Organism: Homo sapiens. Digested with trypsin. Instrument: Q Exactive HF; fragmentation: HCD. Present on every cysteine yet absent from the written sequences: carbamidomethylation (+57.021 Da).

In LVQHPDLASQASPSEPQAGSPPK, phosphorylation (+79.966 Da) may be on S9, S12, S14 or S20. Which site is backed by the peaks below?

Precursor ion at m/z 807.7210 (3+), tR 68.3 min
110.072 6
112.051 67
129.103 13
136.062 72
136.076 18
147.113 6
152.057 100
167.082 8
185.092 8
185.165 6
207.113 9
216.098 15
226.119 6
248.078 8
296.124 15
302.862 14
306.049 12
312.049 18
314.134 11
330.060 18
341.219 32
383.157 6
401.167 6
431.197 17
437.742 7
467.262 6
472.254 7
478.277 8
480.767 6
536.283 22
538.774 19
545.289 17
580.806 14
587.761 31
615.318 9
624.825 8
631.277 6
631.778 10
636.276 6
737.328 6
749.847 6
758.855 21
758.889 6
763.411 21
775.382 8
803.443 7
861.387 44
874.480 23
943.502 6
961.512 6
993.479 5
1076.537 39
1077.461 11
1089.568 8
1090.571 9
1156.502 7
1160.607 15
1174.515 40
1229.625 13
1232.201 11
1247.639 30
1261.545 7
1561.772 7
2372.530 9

y8^2 at 431.197, y6 at 636.276 and y8 at 861.387 can be matched with the modification on S20, but not with it on S14. The assignment to S20 agrees with y11^2 at 587.761, y8 at 861.387 and y11 at 1174.515, while the assignment to S12 does not. The evidence from y11^2 at 587.761, y8 at 861.387 and y11 at 1174.515 fits S20 and not S9. With the modification at S20, the peptide reads LVQHPDLASQASPSEPQAGS[Phospho]PPK.

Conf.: secure, 99%
Ion assignments:
- 110.07: imm. H
- 129.10: y1-H2O
- 147.11: y1
- 167.08: int. SP-H2O
- 185.09: int. SP
- 185.17: a2
- 216.10: int. SQ
- 226.12: int. PQ
- 296.12: int. PSE-H2O
- 314.13: int. PSE
- 341.22: b3
- 401.17: int. SPSE
- 431.20: y8^2
- 437.74: b8^2
- 467.26: y5-H3PO4
- 472.25: b9-H2O^2
- 478.28: b4
- 536.28: b10-H2O^2
- 538.77: y11-H3PO4^2
- 545.29: b10^2
- 580.81: b11^2
- 587.76: y11^2
- 615.32: b12-H2O^2
- 631.28: y12^2
- 636.28: y6
- 763.41: y8-H3PO4
- 803.44: b7
- 861.39: y8
- 874.48: b8
- 943.50: b9-H2O
- 961.51: b9
- 1076.54: y11-H3PO4
- 1077.46: y10
- 1089.57: b10
- 1090.57: b10 M+1
- 1156.50: y11-H2O
- 1160.61: b11
- 1174.52: y11
- 1229.63: b12-H2O
- 1247.64: b12
- 1261.55: y12